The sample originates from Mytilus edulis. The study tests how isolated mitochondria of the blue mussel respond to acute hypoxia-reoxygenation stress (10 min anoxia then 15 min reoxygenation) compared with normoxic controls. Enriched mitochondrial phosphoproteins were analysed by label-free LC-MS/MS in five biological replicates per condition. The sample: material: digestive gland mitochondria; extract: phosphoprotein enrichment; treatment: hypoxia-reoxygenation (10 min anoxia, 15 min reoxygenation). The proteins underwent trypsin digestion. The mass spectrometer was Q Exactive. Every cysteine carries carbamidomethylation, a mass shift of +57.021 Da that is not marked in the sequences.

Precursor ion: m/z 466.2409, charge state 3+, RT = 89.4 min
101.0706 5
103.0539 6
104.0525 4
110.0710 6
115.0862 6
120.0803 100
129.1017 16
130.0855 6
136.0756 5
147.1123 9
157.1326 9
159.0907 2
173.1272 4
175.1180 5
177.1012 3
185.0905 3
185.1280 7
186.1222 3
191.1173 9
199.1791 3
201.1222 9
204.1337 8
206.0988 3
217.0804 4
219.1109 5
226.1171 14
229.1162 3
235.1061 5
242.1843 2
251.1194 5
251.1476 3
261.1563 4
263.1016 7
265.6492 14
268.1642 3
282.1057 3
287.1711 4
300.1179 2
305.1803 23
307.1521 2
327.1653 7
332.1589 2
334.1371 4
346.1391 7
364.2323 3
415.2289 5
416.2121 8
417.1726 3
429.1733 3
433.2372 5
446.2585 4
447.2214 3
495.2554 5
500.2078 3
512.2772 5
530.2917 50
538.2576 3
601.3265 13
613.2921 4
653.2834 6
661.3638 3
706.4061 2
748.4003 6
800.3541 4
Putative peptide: LAFDTTFAPQTGK (confidence 99%)
Chemical formula: C64H97N15O20; Error: -1.8 ppm; Bond coverage: 9 of 12; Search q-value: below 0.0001; Taxon: Mytilus edulis
Explained peaks: 120.0803 imm(F) | 530.2917 y5 | 305.1803 y3 | 129.1017 y1-H2O | 226.1171 int. PQ | 265.6492 y5++ | 601.3265 y6 | 147.1123 y1 | 157.1326 a2 | 191.1173 int. AF-CO | 416.2121 y4-NH3 | 204.1337 y2 | 185.1280 b2 | 263.1016 int. FD | 327.1653 int. PQT | 748.4003 y7 | 130.0855 y1-NH3 | 415.2289 y4-H2O | 512.2772 y5-H2O | 101.0706 imm(Q) | 235.1061 int. FD-CO | 219.1109 int. AF | 433.2372 y4 | 334.1371 int. AFD | 287.1711 y3-H2O | 217.0804 int. DT | 447.2214 b4 | 186.1222 y2-H2O